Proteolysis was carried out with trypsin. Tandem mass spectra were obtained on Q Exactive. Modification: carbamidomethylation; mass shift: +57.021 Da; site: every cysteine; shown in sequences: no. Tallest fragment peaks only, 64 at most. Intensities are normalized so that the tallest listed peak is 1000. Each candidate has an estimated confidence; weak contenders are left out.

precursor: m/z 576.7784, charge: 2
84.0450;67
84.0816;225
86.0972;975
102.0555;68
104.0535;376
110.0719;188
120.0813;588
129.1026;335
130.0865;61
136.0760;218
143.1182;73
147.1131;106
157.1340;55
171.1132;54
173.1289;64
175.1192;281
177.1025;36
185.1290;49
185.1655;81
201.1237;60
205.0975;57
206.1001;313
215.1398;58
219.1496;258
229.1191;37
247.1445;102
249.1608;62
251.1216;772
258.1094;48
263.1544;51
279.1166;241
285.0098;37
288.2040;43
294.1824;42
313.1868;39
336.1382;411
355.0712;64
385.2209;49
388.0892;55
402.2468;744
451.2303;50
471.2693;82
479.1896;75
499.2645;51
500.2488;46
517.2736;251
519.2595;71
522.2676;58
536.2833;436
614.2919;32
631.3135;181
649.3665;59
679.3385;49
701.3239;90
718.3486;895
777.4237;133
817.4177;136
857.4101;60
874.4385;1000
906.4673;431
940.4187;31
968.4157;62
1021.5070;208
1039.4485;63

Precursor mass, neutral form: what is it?
A neutral mass of 1151.542 Da follows from (m/z − 1.00728) × 2.

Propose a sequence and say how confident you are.
MFGVSNNDIR
Conf.: 95%

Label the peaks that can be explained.
imm L/I (86.0972), imm M (104.0535), imm F (120.0813), y1 (175.1192), int(FG-CO) (177.1025), int(DI-CO) (201.1237), int(FG) (205.0975), int(DI) (229.1191), a2 (251.1216), b2 (279.1166), y2 (288.2040), b3 (336.1382), y3-H2O (385.2209), y4-H2O (499.2645), y4-NH3 (500.2488), y4 (517.2736), y5-NH3 (614.2919), y5 (631.3135), y6-NH3 (701.3239), y6 (718.3486), y7 (817.4177), y8-NH3 (857.4101), y8 (874.4385), y9 (1021.5070)
Another precursor seems to contribute: FVEQIPTYR, charge 2, m/z 576.81; its peaks: b2 (247.1445), y4 (536.2833), y5 (649.3665), y6 (777.4237), y7 (906.4673)